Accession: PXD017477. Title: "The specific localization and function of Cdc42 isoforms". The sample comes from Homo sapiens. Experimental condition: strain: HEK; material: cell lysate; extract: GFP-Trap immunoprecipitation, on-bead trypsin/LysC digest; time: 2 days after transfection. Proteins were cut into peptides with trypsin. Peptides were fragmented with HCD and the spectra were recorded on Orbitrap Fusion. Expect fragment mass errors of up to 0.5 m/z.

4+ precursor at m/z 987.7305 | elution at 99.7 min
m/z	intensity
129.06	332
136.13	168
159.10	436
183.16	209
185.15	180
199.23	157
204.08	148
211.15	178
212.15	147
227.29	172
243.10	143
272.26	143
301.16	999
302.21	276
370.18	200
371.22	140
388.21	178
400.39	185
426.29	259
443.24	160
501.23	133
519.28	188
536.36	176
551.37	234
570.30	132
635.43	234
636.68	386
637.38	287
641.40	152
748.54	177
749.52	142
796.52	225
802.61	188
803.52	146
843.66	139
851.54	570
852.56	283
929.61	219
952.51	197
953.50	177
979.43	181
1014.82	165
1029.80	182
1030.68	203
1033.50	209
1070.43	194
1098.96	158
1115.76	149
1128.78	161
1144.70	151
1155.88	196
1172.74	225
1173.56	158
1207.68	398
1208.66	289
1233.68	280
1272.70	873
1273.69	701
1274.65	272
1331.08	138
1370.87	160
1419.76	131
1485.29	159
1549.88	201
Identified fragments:
301.16  y3
851.54  y9
159.10  imm W
1207.68  b11
129.06  y1-H2O
1208.66  y12
852.56  y9 M+1
426.29  y9(2+)
635.43  b6
952.51  y25(3+) or b24(3+)
400.39  y4
748.54  b7
536.36  b5
136.13  imm Y
1370.87  y24(2+)
641.40  y7
204.08  y2
570.30  y6
Shortlist:
  GDILHVISQEDPNWWQAYREGDEDNQPLAGLVPGK picked at isotope +1 (confidence 75%)
  GDILHVISQEDPN(deam)WWQAYREGDEDNQPLAGLVPGK (confidence 5%)